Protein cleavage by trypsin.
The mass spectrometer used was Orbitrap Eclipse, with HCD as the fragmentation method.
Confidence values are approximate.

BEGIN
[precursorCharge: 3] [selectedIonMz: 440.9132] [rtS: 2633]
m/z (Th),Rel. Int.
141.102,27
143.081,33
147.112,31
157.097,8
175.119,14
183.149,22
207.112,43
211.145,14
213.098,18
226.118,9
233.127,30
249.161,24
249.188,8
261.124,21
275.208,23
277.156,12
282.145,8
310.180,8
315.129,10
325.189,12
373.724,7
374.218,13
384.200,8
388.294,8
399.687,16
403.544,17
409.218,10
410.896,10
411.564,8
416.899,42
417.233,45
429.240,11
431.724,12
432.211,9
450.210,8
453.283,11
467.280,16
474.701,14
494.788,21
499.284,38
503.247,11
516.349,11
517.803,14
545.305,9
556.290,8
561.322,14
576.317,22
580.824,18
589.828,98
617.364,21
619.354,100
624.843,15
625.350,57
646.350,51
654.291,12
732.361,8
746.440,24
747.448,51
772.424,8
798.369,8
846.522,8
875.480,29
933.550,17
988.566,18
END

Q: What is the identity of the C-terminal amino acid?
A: Arginine, R.

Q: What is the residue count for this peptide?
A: Its length is 13 residues.

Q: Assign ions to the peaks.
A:
- y1 +R, 175.119
- y3 +FS, 409.218
- y5 +PI, 619.354
- y5^2+, 310.180
- y6 +K, 747.448
- y7 +V, 846.522
- y8 +S, 933.550
- y8^2+, 467.280
- y9^2+ +T, 517.803
- y10^2+ +S, 561.322
- y11^2+ +G, 589.828
- y12^2+ +A, 625.350
- y12^3+, 417.233
- b2 +AA, 143.081
- y11-H2O^2+, 580.824

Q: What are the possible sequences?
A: AAGSTSVKPIFSR
Confidence: secure
Alternatives: none